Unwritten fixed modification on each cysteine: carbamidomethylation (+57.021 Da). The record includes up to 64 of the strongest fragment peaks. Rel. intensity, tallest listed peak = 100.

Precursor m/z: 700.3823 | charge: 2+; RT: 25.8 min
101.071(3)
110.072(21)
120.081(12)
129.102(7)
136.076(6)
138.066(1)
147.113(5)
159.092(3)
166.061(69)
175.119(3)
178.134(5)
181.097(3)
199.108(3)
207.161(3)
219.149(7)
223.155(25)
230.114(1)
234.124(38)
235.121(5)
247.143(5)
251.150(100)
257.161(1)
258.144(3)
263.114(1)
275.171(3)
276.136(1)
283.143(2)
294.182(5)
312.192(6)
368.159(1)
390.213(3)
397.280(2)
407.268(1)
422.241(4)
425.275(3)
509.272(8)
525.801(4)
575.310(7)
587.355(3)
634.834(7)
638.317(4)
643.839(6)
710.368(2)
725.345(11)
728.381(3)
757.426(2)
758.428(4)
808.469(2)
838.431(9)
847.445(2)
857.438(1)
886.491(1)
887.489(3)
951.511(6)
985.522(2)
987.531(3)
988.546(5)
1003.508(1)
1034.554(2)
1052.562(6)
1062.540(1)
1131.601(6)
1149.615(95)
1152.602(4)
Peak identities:
147.113 y1 +K
275.171 y2 +Q
422.241 y3 +F
509.272 y4 +S
638.317 y5 +E
725.345 y6 +S
838.431 y7 +I
951.511 y8 +I
1052.562 y9 +T
1149.615 y10 +P
575.310 y10++
643.839 y11++ +H
251.150 b2 +IH
129.102 y1-H2O
257.161 y2-H2O
258.144 y2-NH3
1034.554 y9-H2O
1131.601 y10-H2O
634.834 y11-H2O++
223.155 a2
181.097 internal PT-H2O
199.108 internal PT
235.121 internal HP
276.136 internal FQ
294.182 internal PTI-H2O
312.192 internal PTI
425.275 internal PTII
101.071 imm Q
110.072 imm H
120.081 imm F
Plausible peptides:
* IHPTIISESFQK 0.99
Elemental formula: C64H102N16O19; Theoretical neutral mass: 1398.7507 Da; Precursor mass error: -0.5 ppm; Share of listed intensity explained: 65%; Bond coverage: 11 of 11; From protein: T-complex protein 1 subunit delta (CCT4, P50991); Protein positions: 128-139; Observed mass: 1398.750 Da

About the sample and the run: The sample was sourced from Homo sapiens. Experimental condition: run type: fraction series; strain: Hep3B; material: cells; health: hepatocellular carcinoma; method: Q Exactive, data-dependent LC-MS/MS; fraction: fraction 11. Fragmentation technique: HCD.